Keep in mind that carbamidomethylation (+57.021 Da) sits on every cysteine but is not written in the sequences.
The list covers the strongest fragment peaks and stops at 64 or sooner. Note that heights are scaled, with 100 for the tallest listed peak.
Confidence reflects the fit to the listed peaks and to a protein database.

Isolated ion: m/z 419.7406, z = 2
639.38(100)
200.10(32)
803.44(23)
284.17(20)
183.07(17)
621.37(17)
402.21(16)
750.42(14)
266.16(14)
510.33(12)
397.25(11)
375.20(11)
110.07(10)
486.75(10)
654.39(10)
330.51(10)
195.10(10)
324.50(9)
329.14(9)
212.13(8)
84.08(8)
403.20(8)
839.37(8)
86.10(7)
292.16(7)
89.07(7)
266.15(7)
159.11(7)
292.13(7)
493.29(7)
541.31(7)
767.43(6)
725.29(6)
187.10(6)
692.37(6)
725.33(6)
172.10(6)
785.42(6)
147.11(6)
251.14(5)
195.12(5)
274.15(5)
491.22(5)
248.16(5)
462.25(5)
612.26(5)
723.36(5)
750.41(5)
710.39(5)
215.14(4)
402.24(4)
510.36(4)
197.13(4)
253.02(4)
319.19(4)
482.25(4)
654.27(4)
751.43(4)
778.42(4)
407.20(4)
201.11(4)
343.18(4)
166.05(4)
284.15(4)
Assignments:
- 147.11: y1+ +K
- 284.17: y2+ +H
- 397.25: y3+ +I
- 510.33: y4+ +I
- 639.38: y5+ +E
- 767.43: y6+ +Q
- 200.10: b2+ +AQ
- 329.14: b3+ +E
- 692.37: b6+ +IIH
- 266.16: y2-H2O+
- 621.37: y5-H2O+
- 750.42: y6-NH3+
- 110.07: immonium H
Leading candidate: AQEIIHK, 0.99
PTMs: none
Calculated mass: 837.4709 Da
Matched intensity: 43%
Cleavages seen: 6 of 6
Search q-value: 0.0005
Measured neutral mass: 837.467 Da
Order taken from the database: none

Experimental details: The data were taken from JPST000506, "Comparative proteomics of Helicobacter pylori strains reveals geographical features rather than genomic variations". Sample conditions: organism: Helicobacter pylori. The peptides result from digestion with trypsin.